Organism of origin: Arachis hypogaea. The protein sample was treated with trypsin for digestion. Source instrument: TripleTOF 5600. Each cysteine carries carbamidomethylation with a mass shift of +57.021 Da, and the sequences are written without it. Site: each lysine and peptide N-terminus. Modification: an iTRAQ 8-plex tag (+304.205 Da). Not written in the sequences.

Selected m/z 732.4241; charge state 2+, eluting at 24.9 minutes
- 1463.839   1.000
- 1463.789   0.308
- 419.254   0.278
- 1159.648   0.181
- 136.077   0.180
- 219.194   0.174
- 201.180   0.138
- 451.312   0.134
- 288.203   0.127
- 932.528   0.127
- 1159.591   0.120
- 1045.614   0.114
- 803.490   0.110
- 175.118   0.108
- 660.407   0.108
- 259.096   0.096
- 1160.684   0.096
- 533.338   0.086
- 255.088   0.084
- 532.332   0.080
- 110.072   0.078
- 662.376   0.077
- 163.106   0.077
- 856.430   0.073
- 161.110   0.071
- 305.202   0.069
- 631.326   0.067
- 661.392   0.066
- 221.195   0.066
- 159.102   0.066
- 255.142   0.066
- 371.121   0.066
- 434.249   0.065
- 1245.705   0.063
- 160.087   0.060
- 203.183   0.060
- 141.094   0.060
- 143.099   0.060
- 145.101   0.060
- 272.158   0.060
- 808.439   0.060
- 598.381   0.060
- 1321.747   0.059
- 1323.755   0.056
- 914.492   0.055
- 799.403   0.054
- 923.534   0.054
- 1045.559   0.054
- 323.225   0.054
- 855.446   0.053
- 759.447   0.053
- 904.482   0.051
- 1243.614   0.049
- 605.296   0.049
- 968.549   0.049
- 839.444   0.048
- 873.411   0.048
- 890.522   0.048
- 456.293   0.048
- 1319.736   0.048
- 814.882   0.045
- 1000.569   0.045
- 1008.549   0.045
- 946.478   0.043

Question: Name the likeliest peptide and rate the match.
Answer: NIEFVTIAPR (confident)

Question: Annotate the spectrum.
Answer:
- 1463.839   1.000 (parent)
- 1463.789   0.308 (n/a)
- 419.254   0.278 (b_1)
- 1159.648   0.181 (n/a)
- 136.077   0.180 (n/a)
- 219.194   0.174 (n/a)
- 201.180   0.138 (n/a)
- 451.312   0.134 (n/a)
- 288.203   0.127 (n/a)
- 932.528   0.127 (y_8)
- 1159.591   0.120 (n/a)
- 1045.614   0.114 (y_9)
- 803.490   0.110 (y_7)
- 175.118   0.108 (y_1)
- 660.407   0.108 (n/a)
- 259.096   0.096 (n/a)
- 1160.684   0.096 (n/a)
- 533.338   0.086 (n/a)
- 255.088   0.084 (n/a)
- 532.332   0.080 (b_2)
- 110.072   0.078 (n/a)
- 662.376   0.077 (n/a)
- 163.106   0.077 (n/a)
- 856.430   0.073 (n/a)
- 161.110   0.071 (n/a)
- 305.202   0.069 (n/a)
- 631.326   0.067 (n/a)
- 661.392   0.066 (b_3)
- 221.195   0.066 (n/a)
- 159.102   0.066 (n/a)
- 255.142   0.066 (y_2-17)
- 371.121   0.066 (n/a)
- 434.249   0.065 (n/a)
- 1245.705   0.063 (n/a)
- 160.087   0.060 (n/a)
- 203.183   0.060 (n/a)
- 141.094   0.060 (n/a)
- 143.099   0.060 (n/a)
- 145.101   0.060 (n/a)
- 272.158   0.060 (n/a)
- 808.439   0.060 (b_4)
- 598.381   0.060 (n/a)
- 1321.747   0.059 (n/a)
- 1323.755   0.056 (n/a)
- 914.492   0.055 (y_8-18)
- 799.403   0.054 (n/a)
- 923.534   0.054 (n/a)
- 1045.559   0.054 (n/a)
- 323.225   0.054 (n/a)
- 855.446   0.053 (n/a)
- 759.447   0.053 (n/a)
- 904.482   0.051 (n/a)
- 1243.614   0.049 (n/a)
- 605.296   0.049 (n/a)
- 968.549   0.049 (n/a)
- 839.444   0.048 (n/a)
- 873.411   0.048 (n/a)
- 890.522   0.048 (n/a)
- 456.293   0.048 (y_4)
- 1319.736   0.048 (n/a)
- 814.882   0.045 (n/a)
- 1000.569   0.045 (n/a)
- 1008.549   0.045 (b_6)
- 946.478   0.043 (n/a)

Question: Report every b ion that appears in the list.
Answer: b1, b2, b3, b4 and b6.

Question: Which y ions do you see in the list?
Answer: y1, y4, y7, y8 and y9.